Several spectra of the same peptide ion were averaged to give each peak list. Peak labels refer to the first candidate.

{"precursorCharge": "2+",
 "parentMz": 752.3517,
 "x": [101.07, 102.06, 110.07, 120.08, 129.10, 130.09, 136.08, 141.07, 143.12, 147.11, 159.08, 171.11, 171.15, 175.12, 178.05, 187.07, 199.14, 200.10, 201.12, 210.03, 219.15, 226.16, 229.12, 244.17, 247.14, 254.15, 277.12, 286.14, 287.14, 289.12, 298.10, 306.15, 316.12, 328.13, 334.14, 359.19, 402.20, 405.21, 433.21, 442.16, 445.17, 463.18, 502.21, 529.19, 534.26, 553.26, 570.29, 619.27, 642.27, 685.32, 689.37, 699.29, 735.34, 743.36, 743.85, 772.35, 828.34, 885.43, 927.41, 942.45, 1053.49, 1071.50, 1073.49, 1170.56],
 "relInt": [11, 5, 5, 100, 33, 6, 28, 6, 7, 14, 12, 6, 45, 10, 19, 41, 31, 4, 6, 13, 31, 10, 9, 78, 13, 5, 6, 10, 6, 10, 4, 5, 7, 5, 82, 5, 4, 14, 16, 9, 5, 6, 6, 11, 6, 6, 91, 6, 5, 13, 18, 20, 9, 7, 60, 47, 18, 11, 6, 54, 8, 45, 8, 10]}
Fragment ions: 102.06 immonium E, 120.08 immonium F, 129.10 y1-H2O, 130.09 y1-NH3, 143.12 internal-GI-CO, 147.11 y1, 159.08 a2, 171.11 internal-GI, 187.07 b2, 201.12 internal-IS, 219.15 internal-FV-CO, 226.16 y2-H2O, 229.12 internal-VE, 244.17 y2, 247.14 internal-FV, 277.12 internal-EF, 286.14 internal-VEG, 306.15 a3, 334.14 b3, 359.19 y3, 405.21 a4, 433.21 b4, 442.16 internal-DPND, 553.26 y5-NH3, 570.29 y5, 619.27 b6, 685.32 y6, 772.35 y7, 885.43 y8, 942.45 y9, 1053.49 y10-H2O, 1071.50 y10, 1170.56 y11
Peptide call: GEFVEGISDPNDPK - 99%
PTMs: none
Theoretical neutral mass: 1502.6889 Da
Matched intensity: 67%
Bond coverage: 11 of 13

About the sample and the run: Sample origin: Escherichia coli. The fragmentation method was HCD.